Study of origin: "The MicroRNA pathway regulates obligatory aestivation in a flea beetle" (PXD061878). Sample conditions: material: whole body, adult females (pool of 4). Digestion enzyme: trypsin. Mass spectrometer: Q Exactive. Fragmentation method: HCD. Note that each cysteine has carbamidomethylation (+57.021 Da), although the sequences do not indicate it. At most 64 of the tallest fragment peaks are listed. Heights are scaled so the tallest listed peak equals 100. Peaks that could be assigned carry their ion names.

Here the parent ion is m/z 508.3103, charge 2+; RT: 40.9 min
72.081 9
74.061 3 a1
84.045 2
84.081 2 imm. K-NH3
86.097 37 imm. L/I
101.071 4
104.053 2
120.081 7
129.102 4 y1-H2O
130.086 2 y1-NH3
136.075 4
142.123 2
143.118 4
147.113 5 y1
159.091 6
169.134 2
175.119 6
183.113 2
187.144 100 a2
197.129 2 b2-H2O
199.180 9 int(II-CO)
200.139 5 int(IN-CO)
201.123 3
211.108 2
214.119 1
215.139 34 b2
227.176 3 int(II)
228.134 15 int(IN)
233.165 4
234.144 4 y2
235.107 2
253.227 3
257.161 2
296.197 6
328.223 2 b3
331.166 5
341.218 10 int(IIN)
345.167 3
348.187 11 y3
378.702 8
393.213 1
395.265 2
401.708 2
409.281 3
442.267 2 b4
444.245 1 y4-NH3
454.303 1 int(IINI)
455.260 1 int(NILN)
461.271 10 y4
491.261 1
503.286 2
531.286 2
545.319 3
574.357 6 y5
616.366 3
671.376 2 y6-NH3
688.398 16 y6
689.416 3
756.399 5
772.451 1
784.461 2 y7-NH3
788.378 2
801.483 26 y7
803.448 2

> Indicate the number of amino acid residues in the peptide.
Its length is 9 residues.

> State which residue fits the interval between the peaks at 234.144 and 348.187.
That is a gap of 114.043, so it matches asparagine (N) (residue mass 114.043).

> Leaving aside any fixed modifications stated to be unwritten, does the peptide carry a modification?
Nope.

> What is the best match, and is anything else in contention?
TIINILNSK, 99%

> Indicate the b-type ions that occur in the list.
b2, b3 and b4.